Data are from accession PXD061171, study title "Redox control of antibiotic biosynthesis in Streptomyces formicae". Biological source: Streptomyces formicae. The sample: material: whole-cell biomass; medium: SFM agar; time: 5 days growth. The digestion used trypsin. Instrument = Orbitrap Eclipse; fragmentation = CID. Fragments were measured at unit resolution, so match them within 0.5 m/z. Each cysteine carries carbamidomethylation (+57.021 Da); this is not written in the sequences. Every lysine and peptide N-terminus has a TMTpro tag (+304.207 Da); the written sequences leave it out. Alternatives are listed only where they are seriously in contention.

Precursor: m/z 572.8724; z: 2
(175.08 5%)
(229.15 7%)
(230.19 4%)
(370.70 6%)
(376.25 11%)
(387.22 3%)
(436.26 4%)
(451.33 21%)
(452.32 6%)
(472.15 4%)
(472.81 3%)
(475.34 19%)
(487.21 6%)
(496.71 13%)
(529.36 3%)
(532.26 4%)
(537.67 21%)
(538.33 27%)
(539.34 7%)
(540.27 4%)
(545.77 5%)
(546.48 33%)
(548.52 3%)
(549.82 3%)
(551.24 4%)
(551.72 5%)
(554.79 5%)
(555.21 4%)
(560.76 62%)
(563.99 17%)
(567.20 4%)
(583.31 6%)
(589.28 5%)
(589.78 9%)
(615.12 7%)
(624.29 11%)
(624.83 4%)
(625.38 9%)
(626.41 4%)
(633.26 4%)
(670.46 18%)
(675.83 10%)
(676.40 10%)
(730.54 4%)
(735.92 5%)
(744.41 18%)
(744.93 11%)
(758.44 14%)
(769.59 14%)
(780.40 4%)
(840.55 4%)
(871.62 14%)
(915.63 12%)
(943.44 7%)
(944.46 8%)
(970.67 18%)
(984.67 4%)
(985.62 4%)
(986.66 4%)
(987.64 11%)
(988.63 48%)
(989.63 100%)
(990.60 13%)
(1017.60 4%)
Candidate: AVPSVIVR (90%)
Modified residues: only the fixed ones; Calculated mass: 1143.7300 Da; Share of listed intensity explained: 18%; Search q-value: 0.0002; Protein match: O-methyltransferase (KY5_8024, A0A291QN97); Species: Streptomyces formicae; Order not fixed by the main ion series: P3-V5
Assignments: 175.08 -> y1; 376.25 -> b1; 387.22 -> y3; 475.34 -> b2; 563.99 -> precursor-H2O++; 670.46 -> y6; 730.54 -> a5; 758.44 -> b5; 769.59 -> y7; 871.62 -> b6; 970.67 -> b7